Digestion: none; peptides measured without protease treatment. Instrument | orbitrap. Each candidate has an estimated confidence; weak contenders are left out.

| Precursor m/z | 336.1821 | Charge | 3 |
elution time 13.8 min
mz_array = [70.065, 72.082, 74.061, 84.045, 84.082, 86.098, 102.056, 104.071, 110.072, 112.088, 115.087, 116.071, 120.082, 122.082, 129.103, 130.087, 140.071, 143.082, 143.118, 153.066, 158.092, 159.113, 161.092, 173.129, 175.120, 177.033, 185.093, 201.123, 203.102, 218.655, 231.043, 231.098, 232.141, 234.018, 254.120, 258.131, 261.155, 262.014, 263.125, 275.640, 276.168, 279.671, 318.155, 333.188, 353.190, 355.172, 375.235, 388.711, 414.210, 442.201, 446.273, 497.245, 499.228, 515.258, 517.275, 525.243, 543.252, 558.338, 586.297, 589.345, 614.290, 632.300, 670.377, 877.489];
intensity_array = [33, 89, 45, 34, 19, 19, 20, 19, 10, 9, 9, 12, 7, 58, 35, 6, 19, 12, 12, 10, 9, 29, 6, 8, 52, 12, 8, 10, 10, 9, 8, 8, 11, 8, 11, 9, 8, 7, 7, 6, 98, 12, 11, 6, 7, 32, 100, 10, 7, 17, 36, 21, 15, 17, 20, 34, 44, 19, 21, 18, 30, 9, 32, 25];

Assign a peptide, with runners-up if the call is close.
ESRSTAVTR, 99%

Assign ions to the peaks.
375.235: y3, 276.168: y2, 72.082: imm. V, 175.120: y1, 74.061: imm. T, 543.252: b5-H2O, 446.273: y4, 84.045: imm. E-H2O, 355.172: b3-H2O, 614.290: b6-H2O, 877.489: y8, 102.056: a1, 442.201: b4-H2O, 201.123: int. VT, 158.092: y1-NH3, 112.088: imm. R-NH3, 632.300: b6, 173.129: int. VT-CO

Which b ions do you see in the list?
b6.

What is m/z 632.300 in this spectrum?
The annotation at m/z 632.300 is b6, which stands for the first 6 residues (ESRSTA), charge 1+.

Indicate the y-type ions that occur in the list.
y1, y2, y3, y4 and y8.

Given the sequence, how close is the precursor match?
We calculate m/z 336.1807, so the error is +4.1 ppm.